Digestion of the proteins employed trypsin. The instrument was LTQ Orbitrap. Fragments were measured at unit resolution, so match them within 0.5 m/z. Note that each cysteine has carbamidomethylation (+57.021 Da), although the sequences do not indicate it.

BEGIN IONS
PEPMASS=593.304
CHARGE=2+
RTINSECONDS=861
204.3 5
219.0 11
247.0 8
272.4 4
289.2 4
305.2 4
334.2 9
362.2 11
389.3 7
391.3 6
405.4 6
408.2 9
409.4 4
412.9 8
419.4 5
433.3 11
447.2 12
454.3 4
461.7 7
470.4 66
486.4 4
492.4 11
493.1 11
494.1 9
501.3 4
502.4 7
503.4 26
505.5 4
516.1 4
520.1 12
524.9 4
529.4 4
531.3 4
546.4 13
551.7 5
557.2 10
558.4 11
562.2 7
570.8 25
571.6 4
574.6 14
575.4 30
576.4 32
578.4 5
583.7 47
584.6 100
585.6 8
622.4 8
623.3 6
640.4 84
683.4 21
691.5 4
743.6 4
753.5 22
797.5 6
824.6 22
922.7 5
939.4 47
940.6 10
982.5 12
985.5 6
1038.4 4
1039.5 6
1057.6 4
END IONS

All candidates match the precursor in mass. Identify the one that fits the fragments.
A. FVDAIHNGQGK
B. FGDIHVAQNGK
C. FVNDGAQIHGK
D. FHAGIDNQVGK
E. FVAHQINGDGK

Result: A, FVDAIHNGQGK.

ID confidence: 0.99
Marked peaks: precursor-18^2+ at 584.6, y6 at 640.4, y9^2+ at 470.4, y9 at 939.4, y5 at 503.4, y8 at 824.6, y7 at 753.5, b6 at 683.4, b5 at 546.4, b9 at 982.5, y10^2+ at 520.1, b3 at 362.2, b4 at 433.3, y9 13C at 940.6, a3 at 334.2, y6-18 at 622.4, y8^2+ at 412.9, y4 at 389.3, a4 at 405.4, b10 at 1039.5, b7 at 797.5, y2 at 204.3, y5-17 at 486.4